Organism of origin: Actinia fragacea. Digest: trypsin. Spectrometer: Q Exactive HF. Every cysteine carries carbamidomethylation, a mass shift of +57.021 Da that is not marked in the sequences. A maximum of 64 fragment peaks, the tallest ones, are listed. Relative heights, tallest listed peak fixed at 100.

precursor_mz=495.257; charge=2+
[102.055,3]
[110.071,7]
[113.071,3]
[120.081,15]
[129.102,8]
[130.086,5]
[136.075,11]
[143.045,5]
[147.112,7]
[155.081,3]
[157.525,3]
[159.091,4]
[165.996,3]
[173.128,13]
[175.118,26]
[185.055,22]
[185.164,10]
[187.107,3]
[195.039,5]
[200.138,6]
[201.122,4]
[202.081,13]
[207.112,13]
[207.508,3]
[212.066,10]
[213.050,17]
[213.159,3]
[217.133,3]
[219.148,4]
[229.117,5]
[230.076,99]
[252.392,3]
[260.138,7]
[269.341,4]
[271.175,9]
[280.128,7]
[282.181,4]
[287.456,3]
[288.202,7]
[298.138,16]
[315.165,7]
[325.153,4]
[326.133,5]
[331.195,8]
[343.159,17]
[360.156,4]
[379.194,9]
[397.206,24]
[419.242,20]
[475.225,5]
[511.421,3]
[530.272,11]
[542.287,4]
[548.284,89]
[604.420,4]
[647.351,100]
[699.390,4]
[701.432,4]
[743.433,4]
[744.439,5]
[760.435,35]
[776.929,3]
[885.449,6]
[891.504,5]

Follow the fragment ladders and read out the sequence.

For the precursor at m/z 495.257 in charge state 2+, the neutral mass is 988.499 Da.

y series, C-terminal residue first, counted from water plus a proton (19.018):
y1 175.118: +156.100 = R
y2 288.202: +113.084 = L/I
y3 419.242: +131.040 = M
y4 548.284: +129.042 = E
y5 647.351: +99.067 = V
y6 760.435: +113.084 = L/I
Last y ion to whole peptide (MH+): 229.07 = a gap that fits D + N (order open)

b ladder (N-terminus first), start = proton (1.007):
b2 230.076: +229.069 = a gap that fits D + N (order open)
b3 343.159: +113.083 = L/I

So far the sequence reads <229.069>LVEMLR, with masses in place of the unread parts. Each L may be isoleucine.

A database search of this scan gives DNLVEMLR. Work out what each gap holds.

Gap 229.069 -> DN (229.070)
Peptide mass: 988.501 Da (calculated).

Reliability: confident
Explained peaks: 647.351 -> y(5) | 230.076 -> b(2) | 548.284 -> y(4) | 760.435 -> y(6) | 175.118 -> y(1) | 419.242 -> y(3) | 343.159 -> b(3) | 213.050 -> b(2)-NH3 | 202.081 -> a(2) | 530.272 -> y(4)-H2O | 185.164 -> int. LV-CO | 212.066 -> b(2)-H2O | 271.175 -> y(2)-NH3 | 315.165 -> a(3) | 288.202 -> y(2) | 229.117 -> int. VE | 326.133 -> b(3)-NH3 | 360.156 -> int. VEM | 325.153 -> b(3)-H2O | 201.122 -> int. VE-CO | 102.055 -> imm(E) | 213.159 -> int. LV